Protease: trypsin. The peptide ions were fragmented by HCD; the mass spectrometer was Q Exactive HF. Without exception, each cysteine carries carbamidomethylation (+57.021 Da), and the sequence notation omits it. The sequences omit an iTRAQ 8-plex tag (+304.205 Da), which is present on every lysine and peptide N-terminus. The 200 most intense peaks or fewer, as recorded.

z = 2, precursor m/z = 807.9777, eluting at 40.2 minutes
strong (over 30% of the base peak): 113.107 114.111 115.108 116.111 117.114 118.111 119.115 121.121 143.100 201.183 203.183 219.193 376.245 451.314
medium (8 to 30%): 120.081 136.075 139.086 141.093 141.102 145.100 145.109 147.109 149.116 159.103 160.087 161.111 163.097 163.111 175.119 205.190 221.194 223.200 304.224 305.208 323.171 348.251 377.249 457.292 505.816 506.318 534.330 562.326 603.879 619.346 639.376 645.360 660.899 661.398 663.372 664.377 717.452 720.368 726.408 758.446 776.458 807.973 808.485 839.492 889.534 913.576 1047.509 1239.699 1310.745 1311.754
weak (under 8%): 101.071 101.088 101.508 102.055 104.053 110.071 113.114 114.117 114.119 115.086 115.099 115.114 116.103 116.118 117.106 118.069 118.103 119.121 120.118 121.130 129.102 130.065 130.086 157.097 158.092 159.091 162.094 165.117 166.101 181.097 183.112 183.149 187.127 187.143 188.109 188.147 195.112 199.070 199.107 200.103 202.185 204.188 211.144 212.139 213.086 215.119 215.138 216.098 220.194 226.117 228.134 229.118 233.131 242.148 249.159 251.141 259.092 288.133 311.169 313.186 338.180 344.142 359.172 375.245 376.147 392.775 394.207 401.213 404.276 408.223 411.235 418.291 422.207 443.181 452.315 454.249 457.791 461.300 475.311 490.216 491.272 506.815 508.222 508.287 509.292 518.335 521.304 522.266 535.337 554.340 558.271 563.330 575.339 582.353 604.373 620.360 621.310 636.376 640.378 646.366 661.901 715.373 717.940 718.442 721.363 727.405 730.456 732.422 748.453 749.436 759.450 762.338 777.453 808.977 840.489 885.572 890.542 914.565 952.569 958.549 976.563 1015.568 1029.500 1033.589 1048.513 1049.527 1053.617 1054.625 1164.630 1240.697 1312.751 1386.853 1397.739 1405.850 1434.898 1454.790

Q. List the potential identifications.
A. AWTIISGMK (99%)

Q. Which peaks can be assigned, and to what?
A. immonium M = 104.053, tag reporter = 113.107, tag reporter = 113.114, tag reporter = 114.111, tag reporter = 114.117, tag reporter = 114.119, tag reporter = 115.108, tag reporter = 115.114, tag reporter = 116.103, tag reporter = 116.111, tag reporter = 116.118, tag reporter = 117.106, tag reporter = 117.114, tag reporter = 118.103, tag reporter = 118.111, tag reporter = 119.115, tag reporter = 119.121, tag reporter = 120.118, tag reporter = 121.121, immonium W = 159.091, intact tag = 305.208, a1 = 348.251, b1 = 376.245, b1 iso1 = 377.249, WTI internal = 401.213, y5-H2O 2+ = 411.235, y1 = 451.314, y1 iso1 = 452.315, a2 = 534.330, a2 iso1 = 535.337, b2 = 562.326, b2 iso1 = 563.330, y2 = 582.353, y8 2+ = 620.360, y3 = 639.376, y3 iso1 = 640.378, b3-H2O = 645.360, b3-H2O iso1 = 646.366, b3 = 663.372, b3 iso1 = 664.377, y4 = 726.408, y4 iso1 = 727.405, b4-H2O = 758.446, b4-H2O iso1 = 759.450, b4 = 776.458, parent 2+ = 807.973, y5 = 839.492, y5 iso1 = 840.489, b5 = 889.534, b5 iso1 = 890.542, y6 = 952.569, b6-H2O = 958.549, b6 = 976.563, b7-H2O = 1015.568, b7 = 1033.589, y7 = 1053.617, y7 iso1 = 1054.625, b8 = 1164.630, y8 = 1239.699, y8 iso1 = 1240.697